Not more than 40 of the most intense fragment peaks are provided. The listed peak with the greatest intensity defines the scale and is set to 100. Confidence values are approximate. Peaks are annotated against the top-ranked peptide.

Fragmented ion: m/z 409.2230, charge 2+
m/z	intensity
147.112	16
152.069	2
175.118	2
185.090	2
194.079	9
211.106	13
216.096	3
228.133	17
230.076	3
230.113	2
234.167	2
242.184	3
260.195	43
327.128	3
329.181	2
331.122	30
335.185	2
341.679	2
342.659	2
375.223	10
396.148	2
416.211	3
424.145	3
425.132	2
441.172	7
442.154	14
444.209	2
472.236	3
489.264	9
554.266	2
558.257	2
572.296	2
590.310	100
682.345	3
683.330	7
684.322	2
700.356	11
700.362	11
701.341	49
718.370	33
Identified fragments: y(1) (147.112); b(2)-NH3 (211.106); internal TN (216.096); b(2) (228.133); internal ND (230.076); internal QT (230.113); y(2)-H2O (242.184); y(2) (260.195); b(3) (329.181); internal TND (331.122); y(3) (375.223); internal TNDL (444.209); y(4)-NH3 (472.236); y(4) (489.264); y(5)-H2O (572.296); y(5) (590.310); y(6)-H2O (700.362); y(6)-NH3 (701.341); y(6) (718.370)
Candidate peptides:
1. VQTNDLK | very strong
Mods: none; Calculated mass: 816.4341 Da; Mass error: -3.3 ppm; Explained intensity: 81%; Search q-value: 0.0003; Observed mass: 816.431 Da; Specificity: one end was not made by the enzyme; Residues whose order the peaks leave open: none

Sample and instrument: The sample was taken from Homo sapiens. HCT116 cells, doxorubicin 1 µM and biotin 50 µM for 24 h, RIPA lysis, streptavidin bead enrichment of biotinylated proteins, on-bead trypsin digestion, label-free LC-MS/MS on Q Exactive (HCD). Conditions of this sample: strain: HCT116; material: cells; treatment: doxorubicin and biotin; dose: doxorubicin 1 µM; biotin 50 µM; time: 24 h; medium: McCoy's 5A with dialyzed FBS; extract: streptavidin enrichment of biotinylated proteins. Digestion was done with trypsin. The mass spectrometer used for acquisition was Q Exactive. Fragment m/z values are singly charged equivalents where a charge could be assigned, and as recorded otherwise.